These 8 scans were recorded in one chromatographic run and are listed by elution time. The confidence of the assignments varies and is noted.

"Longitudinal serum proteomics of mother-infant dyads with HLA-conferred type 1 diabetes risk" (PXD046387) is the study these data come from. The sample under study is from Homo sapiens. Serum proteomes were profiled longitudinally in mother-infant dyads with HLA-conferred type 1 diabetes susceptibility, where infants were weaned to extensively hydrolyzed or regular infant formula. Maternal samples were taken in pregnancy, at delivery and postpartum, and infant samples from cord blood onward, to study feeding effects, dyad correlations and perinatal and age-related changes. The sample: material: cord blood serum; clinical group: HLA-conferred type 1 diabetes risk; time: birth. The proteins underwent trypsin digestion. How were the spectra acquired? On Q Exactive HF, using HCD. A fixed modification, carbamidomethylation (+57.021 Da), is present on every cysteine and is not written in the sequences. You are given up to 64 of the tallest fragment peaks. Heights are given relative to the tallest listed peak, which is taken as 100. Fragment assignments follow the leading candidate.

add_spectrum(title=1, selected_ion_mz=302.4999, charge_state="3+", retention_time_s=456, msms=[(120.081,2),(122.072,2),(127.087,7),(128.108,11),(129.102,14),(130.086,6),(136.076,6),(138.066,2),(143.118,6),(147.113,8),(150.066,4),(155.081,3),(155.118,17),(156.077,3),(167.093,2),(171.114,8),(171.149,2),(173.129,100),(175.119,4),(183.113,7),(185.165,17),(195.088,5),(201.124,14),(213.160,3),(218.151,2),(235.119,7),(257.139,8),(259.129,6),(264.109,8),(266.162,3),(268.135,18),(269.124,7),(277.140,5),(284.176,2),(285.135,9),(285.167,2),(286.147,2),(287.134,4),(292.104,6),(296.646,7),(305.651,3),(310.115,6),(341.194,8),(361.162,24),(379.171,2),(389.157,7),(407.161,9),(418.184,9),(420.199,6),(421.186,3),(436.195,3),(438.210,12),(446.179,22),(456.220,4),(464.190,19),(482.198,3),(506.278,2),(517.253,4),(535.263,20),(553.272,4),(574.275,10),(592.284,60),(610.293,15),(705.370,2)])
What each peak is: nothing assigned
Interpretation: none found

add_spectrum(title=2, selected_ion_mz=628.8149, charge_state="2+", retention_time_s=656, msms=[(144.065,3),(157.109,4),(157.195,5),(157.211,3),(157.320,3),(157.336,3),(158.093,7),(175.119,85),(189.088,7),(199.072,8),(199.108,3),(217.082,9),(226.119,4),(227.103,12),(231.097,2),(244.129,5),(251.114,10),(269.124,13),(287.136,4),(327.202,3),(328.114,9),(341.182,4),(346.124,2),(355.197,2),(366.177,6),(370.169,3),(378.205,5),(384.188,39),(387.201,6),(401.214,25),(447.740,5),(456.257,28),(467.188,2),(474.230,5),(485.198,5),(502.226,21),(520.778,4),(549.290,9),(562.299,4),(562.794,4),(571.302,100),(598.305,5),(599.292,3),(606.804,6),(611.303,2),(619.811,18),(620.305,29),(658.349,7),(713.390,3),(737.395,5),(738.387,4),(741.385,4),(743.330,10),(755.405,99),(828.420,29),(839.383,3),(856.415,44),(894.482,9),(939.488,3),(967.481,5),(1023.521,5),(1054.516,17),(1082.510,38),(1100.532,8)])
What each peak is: nothing assigned
Interpretation: no peptide assigned

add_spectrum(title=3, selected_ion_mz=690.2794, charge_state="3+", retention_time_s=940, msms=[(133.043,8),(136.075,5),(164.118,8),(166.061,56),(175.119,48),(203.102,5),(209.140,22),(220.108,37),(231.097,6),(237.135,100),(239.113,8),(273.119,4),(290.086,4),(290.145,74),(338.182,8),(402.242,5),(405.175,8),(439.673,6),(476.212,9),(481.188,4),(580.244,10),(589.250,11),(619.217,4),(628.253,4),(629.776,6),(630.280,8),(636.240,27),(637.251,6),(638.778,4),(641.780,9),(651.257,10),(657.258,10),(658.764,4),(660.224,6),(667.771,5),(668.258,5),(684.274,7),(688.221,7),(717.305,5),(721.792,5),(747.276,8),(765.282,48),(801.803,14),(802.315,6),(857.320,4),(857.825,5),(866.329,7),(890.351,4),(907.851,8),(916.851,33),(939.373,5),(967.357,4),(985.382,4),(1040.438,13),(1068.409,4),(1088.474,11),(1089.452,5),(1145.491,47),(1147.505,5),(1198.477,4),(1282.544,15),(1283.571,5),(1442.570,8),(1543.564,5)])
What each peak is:
* 133.043 = imm. C(cam)
* 175.119 = y1
* 203.102 = int TE-CO
* 209.140 = a2
* 231.097 = int TE
* 237.135 = b2
* 239.113 = int HT
* 273.119 = y2-NH3
* 290.145 = y2
* 338.182 = b3
* 405.175 = y3
* 476.212 = y4
* 619.217 = y5-NH3
* 636.240 = y5
* 641.780 = y11 2+
* 657.258 = y16 3+
* 684.274 = p-H2O 3+
* 717.305 = b12 2+
* 721.792 = y12 2+
* 747.276 = y6-H2O
* 765.282 = y6
* 801.803 = y13 2+
* 857.320 = y14-H2O 2+
* 857.825 = y14-NH3 2+
* 866.329 = y14 2+
* 890.351 = b15 2+
* 907.851 = y15-H2O 2+
* 916.851 = y15 2+
* 985.382 = y16 2+
* 1088.474 = y9
* 1145.491 = y10
* 1282.544 = y11
* 1442.570 = y12
Interpretation: VHTECCHGD(-18.01)LLECADDR, 0.85 / something unlisted, 0.15
Theoretical neutral mass: 2067.8197 Da
Matched intensity: 69%
Stretches of unproven order: D9-L11

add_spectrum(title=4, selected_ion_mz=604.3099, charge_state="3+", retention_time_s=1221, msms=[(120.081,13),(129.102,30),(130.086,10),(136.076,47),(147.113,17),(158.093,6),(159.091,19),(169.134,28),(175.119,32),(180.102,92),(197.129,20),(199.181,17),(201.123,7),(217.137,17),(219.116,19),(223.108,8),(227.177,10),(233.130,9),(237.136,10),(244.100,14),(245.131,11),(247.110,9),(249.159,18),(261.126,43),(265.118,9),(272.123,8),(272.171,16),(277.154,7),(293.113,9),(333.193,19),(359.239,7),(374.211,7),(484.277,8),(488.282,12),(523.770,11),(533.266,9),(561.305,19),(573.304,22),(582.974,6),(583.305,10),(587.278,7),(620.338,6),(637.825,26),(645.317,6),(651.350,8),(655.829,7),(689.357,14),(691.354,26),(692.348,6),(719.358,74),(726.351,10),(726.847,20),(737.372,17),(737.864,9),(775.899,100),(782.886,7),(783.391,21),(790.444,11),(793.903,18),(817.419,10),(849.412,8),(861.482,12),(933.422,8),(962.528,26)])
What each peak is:
* 136.076 = imm. Y
* 158.093 = y1-NH3
* 175.119 = y1
* 197.129 = b2-CH4SO
* 233.130 = a2
* 261.126 = b2
* 374.211 = b3
* 533.266 = y5
* 573.304 = y11 2+
* 582.974 = p-CH4SO 3+
* 583.305 = p-CH4SO 3+ iso1
* 637.825 = y12 2+
* 719.358 = y13 2+
* 775.899 = y14 2+
* 817.419 = y15-CH4SO 2+
* 849.412 = y15 2+
Interpretation: LM(+15.99)IYEGSKRPSGVSN(+0.98)R, 0.40 / something unlisted, 0.60

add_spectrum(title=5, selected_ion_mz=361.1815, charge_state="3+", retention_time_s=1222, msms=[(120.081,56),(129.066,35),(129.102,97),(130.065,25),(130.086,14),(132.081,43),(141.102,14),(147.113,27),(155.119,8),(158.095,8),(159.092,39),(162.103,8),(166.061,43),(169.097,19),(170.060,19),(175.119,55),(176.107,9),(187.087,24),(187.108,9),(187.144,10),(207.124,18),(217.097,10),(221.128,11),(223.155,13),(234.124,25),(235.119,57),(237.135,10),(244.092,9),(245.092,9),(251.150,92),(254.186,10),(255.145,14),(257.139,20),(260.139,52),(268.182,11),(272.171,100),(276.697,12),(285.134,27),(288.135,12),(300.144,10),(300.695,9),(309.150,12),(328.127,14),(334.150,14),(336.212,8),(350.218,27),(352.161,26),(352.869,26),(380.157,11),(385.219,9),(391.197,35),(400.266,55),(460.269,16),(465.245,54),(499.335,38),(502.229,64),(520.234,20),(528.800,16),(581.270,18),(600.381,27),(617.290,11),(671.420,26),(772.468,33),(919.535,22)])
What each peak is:
* 120.081 = imm. F
* 129.102 = y1-H2O
* 130.086 = y1-NH3
* 147.113 = y1
* 223.155 = a2
* 251.150 = b2
* 300.144 = y5-H2O 2+
* 309.150 = y5 2+
* 350.218 = b3
* 352.161 = int HVD
* 391.197 = y3
* 465.245 = b4
* 502.229 = y4-H2O
* 617.290 = y5
Interpretation: LHVDPEN(-17.03)FK, 0.70 / something unlisted, 0.30

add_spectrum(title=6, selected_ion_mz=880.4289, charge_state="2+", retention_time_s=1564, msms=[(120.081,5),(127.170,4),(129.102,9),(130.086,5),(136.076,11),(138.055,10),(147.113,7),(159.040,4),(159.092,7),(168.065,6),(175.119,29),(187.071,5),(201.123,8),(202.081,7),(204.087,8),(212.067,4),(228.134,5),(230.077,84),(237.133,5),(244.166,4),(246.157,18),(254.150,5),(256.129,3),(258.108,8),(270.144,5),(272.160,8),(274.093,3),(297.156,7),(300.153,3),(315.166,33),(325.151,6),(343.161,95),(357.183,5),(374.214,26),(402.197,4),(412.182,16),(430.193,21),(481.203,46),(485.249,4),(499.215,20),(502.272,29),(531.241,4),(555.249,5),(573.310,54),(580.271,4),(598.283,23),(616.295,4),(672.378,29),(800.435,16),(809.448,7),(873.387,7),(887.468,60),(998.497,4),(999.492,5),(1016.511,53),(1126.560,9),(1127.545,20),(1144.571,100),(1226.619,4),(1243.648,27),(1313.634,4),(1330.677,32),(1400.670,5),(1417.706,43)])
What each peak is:
* 159.040 = b1
* 175.119 = y1
* 201.123 = int LS
* 202.081 = a2
* 212.067 = b2-H2O
* 228.134 = int VQ
* 230.077 = b2
* 246.157 = y2
* 254.150 = int ALS-H2O
* 258.108 = int QE
* 272.160 = int ALS
* 315.166 = a3
* 325.151 = b3-H2O
* 343.161 = b3
* 357.183 = y3-NH3
* 374.214 = y3
* 402.197 = a4
* 412.182 = b4-H2O
* 430.193 = b4
* 485.249 = y4-NH3
* 499.215 = b5-H2O
* 502.272 = y4
* 573.310 = y5
* 598.283 = b6-H2O
* 616.295 = b6
* 672.378 = y6
* 800.435 = y7
* 873.387 = b8
* 887.468 = y8
* 998.497 = y9-H2O
* 999.492 = y9-NH3
* 1016.511 = y9
* 1126.560 = y10-H2O
* 1127.545 = y10-NH3
* 1144.571 = y10
* 1226.619 = y11-NH3
* 1243.648 = y11
* 1313.634 = y12-NH3
* 1330.677 = y12
* 1400.670 = y13-NH3
* 1417.706 = y13
Interpretation: (+43.01)-DALSSVQESQVAQQAR, 0.85 / something unlisted, 0.15
Theoretical neutral mass: 1758.8497 Da
Matched intensity: 84%
Stretches of unproven order: none

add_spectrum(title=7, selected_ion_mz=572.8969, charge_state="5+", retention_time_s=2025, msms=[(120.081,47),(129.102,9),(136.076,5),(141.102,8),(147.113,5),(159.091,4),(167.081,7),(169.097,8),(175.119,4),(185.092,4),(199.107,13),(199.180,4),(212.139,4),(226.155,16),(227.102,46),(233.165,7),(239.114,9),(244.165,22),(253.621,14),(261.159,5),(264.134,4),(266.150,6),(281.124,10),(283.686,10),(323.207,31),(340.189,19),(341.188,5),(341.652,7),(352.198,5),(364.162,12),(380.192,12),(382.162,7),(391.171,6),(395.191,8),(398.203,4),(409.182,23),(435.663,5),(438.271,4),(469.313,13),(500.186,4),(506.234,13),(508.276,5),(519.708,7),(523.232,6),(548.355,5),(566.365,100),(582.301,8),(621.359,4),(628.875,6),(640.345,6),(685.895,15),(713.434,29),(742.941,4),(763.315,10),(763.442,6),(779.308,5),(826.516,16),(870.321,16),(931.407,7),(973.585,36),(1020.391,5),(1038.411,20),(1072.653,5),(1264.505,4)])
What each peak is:
* 120.081 = imm. F
* 129.102 = y1-H2O
* 141.102 = int PA-CO
* 147.113 = y1
* 167.081 = int PS-H2O
* 169.097 = int PA
* 185.092 = int PS
* 199.107 = int PE-CO
* 226.155 = y2-H2O
* 227.102 = int PE
* 233.165 = int FL-CO
* 239.114 = b2
* 244.165 = y2
* 261.159 = int FL
* 266.150 = int PAP
* 283.686 = y5 2+
* 323.207 = int PPK
* 395.191 = int PAPE
* 435.663 = b7 2+
* 469.313 = y4
* 508.276 = int PAPEL
* 519.708 = b9 2+
* 566.365 = y5
* 621.359 = int PAPELL
* 628.875 = y11 2+
* 685.895 = y13 2+
* 713.434 = y6
* 826.516 = y7
* 870.321 = b7
* 973.585 = y8
* 1020.391 = b9-H2O
* 1038.411 = b9
* 1072.653 = y9
* 1264.505 = b11
Interpretation: THTCPP(+15.99)CPAPELLGGPSVFLFPPKPK, 0.35 / THTCP(+15.99)PCPAPELLGGPSVFLFPPKPK, 0.35 / something unlisted, 0.30
Positional isomers that this scan does not fully resolve.

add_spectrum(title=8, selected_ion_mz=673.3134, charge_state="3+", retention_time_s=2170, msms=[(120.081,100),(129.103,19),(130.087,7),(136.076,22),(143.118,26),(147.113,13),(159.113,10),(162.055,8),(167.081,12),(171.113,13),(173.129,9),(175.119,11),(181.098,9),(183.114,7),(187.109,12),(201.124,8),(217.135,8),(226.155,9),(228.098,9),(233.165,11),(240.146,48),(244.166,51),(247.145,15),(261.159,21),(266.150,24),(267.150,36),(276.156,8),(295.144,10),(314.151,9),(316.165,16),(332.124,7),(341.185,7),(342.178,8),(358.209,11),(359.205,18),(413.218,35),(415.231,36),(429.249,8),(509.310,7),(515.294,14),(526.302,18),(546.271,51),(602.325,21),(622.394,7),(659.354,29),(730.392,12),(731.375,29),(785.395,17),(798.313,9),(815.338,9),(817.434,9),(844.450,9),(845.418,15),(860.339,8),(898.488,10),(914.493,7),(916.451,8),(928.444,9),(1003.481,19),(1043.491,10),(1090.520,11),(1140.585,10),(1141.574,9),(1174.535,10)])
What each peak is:
* 120.081 = imm. F
* 129.103 = y1-H2O
* 130.087 = y1-NH3
* 147.113 = y1
* 173.129 = int LS-CO
* 183.114 = int LS-H2O
* 201.124 = int LS
* 226.155 = y2-H2O
* 244.166 = y2
* 267.150 = a2
* 295.144 = b2
* 341.185 = y3-NH3
* 358.209 = y3
* 415.231 = y4
* 546.271 = y5
* 659.354 = y6
* 730.392 = y7
* 798.313 = b7-NH3
* 815.338 = b7
* 845.418 = y8
* 916.451 = y9
* 1003.481 = y10
* 1090.520 = y11
Interpretation: FFDSFGNLSSAS(+27.99)AIMGNPK, 0.90
Theoretical neutral mass: 2016.9251 Da
Matched intensity: 46%
Stretches of unproven order: D3-N7